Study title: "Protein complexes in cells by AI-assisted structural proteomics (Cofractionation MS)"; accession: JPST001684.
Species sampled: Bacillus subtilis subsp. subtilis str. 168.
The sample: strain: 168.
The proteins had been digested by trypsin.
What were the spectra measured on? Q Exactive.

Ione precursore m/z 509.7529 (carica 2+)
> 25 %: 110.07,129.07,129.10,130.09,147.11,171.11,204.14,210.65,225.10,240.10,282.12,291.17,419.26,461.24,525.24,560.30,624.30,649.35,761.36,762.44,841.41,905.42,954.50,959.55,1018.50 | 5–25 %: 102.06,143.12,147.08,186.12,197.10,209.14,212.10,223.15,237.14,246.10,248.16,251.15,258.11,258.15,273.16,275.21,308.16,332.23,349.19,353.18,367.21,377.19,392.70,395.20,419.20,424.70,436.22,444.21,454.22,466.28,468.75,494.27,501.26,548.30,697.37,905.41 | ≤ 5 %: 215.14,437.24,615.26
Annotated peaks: y1 +K (147.11), y2 +G (204.14), y3 +S (291.17), y5 +SM(ox) (525.24), y6 +V (624.30), y7 +H (761.36), y8(2+) +S (424.70), y9 +G (905.41), b2 +IG (171.11), b3 +S (258.15), b4 +H (395.20), b5 +V (494.27), y1-H2O (129.10), y1-NH3 (130.09), y2-H2O (186.12), y3-H2O (273.16), y5-CH4SO (461.24), y6-CH4SO (560.30), y7-CH4SO (697.37), y8-CH4SO(2+) (392.70), y9-CH4SO (841.41), y9-H2O(2+) (444.21), b4-H2O (377.19), a2 (143.12), a4 (367.21), a5 (466.28), precursor (1018.50), internal-GSH (282.12), immonium H (110.07)
Top hit: IGSHVSM(ox)SGK
Estimated probability: 99%
Mass error: -0.1 ppm
Share of listed intensity explained: 57%
Backbone bonds with an ion: 8 of 9
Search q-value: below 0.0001
Stretches of unproven order: S6-M7